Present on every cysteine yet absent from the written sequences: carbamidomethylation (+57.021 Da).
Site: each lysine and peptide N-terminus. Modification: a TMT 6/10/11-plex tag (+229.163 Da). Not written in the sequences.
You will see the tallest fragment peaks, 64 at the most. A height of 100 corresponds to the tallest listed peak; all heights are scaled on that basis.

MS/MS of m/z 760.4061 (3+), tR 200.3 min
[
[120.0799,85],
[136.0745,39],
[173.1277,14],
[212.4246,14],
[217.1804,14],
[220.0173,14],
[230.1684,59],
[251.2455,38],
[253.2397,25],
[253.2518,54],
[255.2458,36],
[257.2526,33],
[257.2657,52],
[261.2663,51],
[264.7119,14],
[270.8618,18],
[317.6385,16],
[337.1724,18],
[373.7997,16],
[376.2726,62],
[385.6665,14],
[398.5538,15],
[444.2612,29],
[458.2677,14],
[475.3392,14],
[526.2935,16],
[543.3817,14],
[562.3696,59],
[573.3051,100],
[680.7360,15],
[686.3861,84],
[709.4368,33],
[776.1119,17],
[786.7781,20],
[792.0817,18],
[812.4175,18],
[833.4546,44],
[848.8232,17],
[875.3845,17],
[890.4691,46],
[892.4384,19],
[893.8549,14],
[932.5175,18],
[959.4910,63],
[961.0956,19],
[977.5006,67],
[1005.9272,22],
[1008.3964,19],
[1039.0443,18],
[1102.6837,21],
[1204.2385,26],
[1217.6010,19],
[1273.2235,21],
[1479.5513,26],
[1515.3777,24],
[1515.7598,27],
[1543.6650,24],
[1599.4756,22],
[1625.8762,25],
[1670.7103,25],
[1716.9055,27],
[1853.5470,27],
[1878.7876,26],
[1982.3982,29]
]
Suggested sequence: VDEIFGSITESYFSVK
Match confidence: near certain
Theoretical neutral mass: 2278.2139 Da; Mass error: -7.6 ppm; Cleavages seen: 10 of 15; Taxon: Mytilus galloprovincialis; Residues the ladder does not order: V1-D2, I8-Y12
Peak assignments: 120.0799 -> Imm-F, 136.0745 -> Imm-Y, 230.1684 -> cleaved tag, 376.2726 -> y1, 444.2612 -> b2, 475.3392 -> y2, 562.3696 -> y3, 573.3051 -> b3, 686.3861 -> b4, 709.4368 -> y4, 833.4546 -> b5, 890.4691 -> b6, 959.4910 -> b7-H2O, 977.5006 -> b7

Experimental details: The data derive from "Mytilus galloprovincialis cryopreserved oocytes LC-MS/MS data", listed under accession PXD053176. Biological source: Mytilus galloprovincialis. Sample details: material: oocytes; multiplexed conditions: seawater control, DMSO 1.5 M, ethylene glycol 1.5 M, each cryoprotectant with flash freezing or monitored slow freezing; fraction: 7. Protease: trypsin. Spectrometer: LTQ Orbitrap Elite.